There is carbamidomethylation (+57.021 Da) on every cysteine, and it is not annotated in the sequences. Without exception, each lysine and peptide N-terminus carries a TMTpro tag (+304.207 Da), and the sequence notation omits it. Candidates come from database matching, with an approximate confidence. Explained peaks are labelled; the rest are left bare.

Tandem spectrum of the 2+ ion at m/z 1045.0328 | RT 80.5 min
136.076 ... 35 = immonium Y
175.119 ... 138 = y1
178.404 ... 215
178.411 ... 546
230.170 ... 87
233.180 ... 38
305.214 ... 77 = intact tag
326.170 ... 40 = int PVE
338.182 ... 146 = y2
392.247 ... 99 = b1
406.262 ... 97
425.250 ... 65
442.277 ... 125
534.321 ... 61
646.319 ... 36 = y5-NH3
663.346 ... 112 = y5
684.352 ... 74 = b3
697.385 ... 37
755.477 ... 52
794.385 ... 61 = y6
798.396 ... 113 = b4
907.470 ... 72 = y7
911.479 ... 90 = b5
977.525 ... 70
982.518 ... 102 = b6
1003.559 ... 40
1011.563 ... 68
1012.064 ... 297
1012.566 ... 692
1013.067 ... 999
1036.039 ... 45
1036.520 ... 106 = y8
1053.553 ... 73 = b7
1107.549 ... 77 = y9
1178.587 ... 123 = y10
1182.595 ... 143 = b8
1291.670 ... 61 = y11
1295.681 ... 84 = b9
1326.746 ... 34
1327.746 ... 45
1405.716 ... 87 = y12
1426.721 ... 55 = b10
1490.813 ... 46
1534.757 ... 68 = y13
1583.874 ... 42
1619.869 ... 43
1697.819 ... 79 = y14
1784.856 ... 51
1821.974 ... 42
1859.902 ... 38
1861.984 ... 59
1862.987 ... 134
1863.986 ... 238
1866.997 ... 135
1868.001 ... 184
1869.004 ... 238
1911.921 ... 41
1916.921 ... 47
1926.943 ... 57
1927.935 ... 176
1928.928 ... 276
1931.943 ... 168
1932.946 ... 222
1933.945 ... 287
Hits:
- SYENLAAEIMPVEYR (99%)
Formula: C87[13C]7H146N20[15N]2O29S | Monoisotopic mass: 2088.0522 Da | Precursor mass error: -0.6 ppm | Explained intensity: 26% | Bond coverage: 12 of 14 | Protein's organism: Homo sapiens | Precursor neutral mass: 2088.051 Da

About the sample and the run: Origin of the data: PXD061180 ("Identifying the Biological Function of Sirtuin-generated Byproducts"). Derived from Homo sapiens. Recorded for this sample: strain: HCT116; material: cell lysate; extract: soluble fraction after 48-58 °C heat gradient; multiplexed treatments: water control, O-acetyl-ADP-ribose, ADP-ribose, nicotinamide, NAD, AMP (1 mM each). For digestion, trypsin was used. Tandem mass spectra were obtained on Orbitrap Fusion Lumos by means of HCD fragmentation.